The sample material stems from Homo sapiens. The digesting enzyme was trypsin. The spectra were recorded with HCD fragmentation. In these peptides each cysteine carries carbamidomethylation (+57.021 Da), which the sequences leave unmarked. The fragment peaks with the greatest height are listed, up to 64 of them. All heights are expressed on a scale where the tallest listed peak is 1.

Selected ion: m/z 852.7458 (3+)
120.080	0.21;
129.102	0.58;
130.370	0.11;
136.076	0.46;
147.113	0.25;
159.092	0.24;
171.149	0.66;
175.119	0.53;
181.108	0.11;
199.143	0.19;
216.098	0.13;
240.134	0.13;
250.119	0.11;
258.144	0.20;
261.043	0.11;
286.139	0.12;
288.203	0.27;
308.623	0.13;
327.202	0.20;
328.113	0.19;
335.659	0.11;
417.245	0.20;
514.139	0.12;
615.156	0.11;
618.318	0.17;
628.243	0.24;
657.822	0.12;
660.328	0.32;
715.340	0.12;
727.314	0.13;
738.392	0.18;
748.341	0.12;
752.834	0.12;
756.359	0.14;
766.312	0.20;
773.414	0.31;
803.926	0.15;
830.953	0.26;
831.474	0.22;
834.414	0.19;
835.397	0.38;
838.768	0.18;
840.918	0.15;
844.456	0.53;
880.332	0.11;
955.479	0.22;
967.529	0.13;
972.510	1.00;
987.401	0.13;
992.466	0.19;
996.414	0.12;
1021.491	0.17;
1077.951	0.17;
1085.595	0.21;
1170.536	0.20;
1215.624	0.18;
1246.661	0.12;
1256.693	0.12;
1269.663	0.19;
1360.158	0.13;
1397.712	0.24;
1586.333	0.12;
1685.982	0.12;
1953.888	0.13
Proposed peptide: VVQEENQHMQM[Oxidation]TIQALQDELR
Confidence: about even
Also possible: VVQEENQHM[Oxidation]QMTIQALQDELR (about even)
Too few site-determining ions to place the modification firmly.
Protein's organism: Homo sapiens
Peak labels, assuming the first: y(8) 972.51 | a(2) 171.15 | y(1) 175.12 | y(7) 844.46 | y(5) 660.33 | y(6) 773.41 | y(2) 288.20 | y(8)-17 955.48 | y(9) 1085.60 | b(3) 327.20 | y(19)-18^2 1170.54 | y(3) 417.25 | b(2) 199.14 | b(12)-18^2 727.31